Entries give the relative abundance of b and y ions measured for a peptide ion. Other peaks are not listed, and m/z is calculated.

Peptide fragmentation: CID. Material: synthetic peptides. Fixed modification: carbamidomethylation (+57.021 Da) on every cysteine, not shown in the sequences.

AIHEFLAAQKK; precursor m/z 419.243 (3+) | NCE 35
147.113 1 y1
185.128 7 b2
226.119 23 b4^2+
237.655 2 y4^2+
273.174 8 y5^2+
299.653 1 b5^2+
322.187 4 b3
329.716 1 y6^2+
356.195 2 b6^2+
391.713 2 b7^2+
403.266 6 y3
467.771 8 y8^2+
474.303 12 y4
536.301 100 y9^2+
545.341 13 y5
555.309 1 b10^2+
592.843 3 y10^2+
598.298 6 b5
711.382 5 b6
782.420 3 b7
805.493 1 y7

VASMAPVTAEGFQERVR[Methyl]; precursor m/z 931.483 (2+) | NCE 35
288.203 2 y2
389.185 6 b4
444.304 19 y3
460.222 10 b5
517.773 2 y8^2+
553.291 4 y9^2+
557.275 4 b6
573.347 4 y4
603.815 6 y10^2+
653.349 3 y11^2+
656.344 6 b7
701.875 63 y12^2+
737.394 24 y13^2+
757.391 6 b8
802.914 9 y14^2+
828.428 50 b9
837.419 6 b16^2+
846.430 30 y15^2+
848.474 4 y6
881.949 9 y16^2+
905.495 100 y7
957.471 8 b10
1014.492 2 b11
1034.538 11 y8
1105.575 9 y9
1161.561 4 b12
1206.623 10 y10
1289.620 3 b13
1305.691 5 y11
1402.744 38 y12
1418.662 4 b14
1473.781 6 y13
1574.763 13 b15
1673.832 32 b16
1691.853 9 y15

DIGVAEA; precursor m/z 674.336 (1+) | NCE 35
229.118 5 b2
286.140 12 b3
290.135 5 y3
385.208 31 b4
389.203 3 y4
446.225 13 y5
456.245 45 b5
559.309 2 y6
585.288 100 b6

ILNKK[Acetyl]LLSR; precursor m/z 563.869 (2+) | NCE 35
175.119 3 y1
227.175 10 b2
244.663 11 y4^2+
262.151 15 y2
341.218 100 b3
375.235 19 y3
393.763 7 y6^2+
433.297 7 b7^2+
450.785 85 y7^2+
469.313 8 b4
476.813 1 b8^2+
488.319 32 y4
507.327 54 y8^2+
639.419 15 b5
658.425 65 y5
752.503 14 b6
786.520 47 y6
865.587 19 b7
900.562 57 y7
952.619 5 b8
1013.647 4 y8